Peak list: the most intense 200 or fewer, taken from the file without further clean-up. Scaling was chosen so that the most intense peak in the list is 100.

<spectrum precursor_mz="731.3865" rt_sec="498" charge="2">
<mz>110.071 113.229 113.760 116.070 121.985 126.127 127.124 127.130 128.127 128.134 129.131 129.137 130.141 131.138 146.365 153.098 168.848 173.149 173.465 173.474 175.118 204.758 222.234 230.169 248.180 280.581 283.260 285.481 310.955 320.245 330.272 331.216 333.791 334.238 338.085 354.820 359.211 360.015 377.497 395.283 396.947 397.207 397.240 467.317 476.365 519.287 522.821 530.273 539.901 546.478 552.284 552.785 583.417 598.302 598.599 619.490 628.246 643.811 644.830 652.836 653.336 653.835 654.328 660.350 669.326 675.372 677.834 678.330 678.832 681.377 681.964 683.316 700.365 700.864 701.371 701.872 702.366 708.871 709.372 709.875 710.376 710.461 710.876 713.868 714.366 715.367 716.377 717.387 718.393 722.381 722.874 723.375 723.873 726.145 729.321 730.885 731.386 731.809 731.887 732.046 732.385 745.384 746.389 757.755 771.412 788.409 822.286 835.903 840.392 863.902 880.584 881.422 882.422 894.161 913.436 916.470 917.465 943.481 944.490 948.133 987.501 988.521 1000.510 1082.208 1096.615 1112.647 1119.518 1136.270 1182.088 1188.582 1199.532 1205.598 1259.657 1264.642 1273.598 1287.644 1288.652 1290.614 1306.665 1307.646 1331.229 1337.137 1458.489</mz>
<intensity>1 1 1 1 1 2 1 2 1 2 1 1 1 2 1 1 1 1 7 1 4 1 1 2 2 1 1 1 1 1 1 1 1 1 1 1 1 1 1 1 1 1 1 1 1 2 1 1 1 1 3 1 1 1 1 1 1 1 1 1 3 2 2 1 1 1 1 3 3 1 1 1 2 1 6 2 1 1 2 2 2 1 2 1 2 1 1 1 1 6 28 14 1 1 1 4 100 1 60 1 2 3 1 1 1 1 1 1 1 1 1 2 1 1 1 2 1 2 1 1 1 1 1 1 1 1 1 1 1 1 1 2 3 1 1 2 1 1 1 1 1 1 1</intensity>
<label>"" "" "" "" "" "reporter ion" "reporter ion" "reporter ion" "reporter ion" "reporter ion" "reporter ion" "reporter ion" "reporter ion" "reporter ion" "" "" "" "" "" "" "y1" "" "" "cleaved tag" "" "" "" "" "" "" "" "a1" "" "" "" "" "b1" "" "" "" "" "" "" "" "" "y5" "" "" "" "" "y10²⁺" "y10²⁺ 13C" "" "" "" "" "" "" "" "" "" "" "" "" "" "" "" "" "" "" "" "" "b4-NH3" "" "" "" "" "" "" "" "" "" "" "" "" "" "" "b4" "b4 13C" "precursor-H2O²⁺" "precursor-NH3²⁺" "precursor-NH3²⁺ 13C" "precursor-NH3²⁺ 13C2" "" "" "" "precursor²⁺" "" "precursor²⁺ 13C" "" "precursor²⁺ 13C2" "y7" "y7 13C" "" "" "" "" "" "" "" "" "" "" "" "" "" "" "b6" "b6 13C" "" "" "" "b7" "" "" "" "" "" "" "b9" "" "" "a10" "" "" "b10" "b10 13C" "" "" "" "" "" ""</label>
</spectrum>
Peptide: [+229.1629]-EAMRPEGTSVR [0.95]
Calculated monoisotopic mass: 1460.7609 Da
Mass error: -1.6 ppm
Backbone bonds with an ion: 6 of 10
Protein: Ribosome biogenesis regulatory protein homolog (HT_0057260, G0SCH6)
Protein positions: 160-170
Observed mass: 1460.758 Da
Residues the ladder does not order: A2-R4, P5-E6, T8-S9

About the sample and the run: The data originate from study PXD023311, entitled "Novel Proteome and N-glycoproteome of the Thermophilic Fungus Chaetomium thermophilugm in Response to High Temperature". The sample was taken from Thermochaetoides thermophila. Experimental condition: strain: CGMCC 3.17990; material: mycelium; medium: CCM medium; time: 3 days growth; temperature: 30, 50 and 55 °C mixed in one TMT set; fraction: 13. The digesting enzyme was trypsin. How were the spectra acquired? On Q Exactive Plus, using HCD.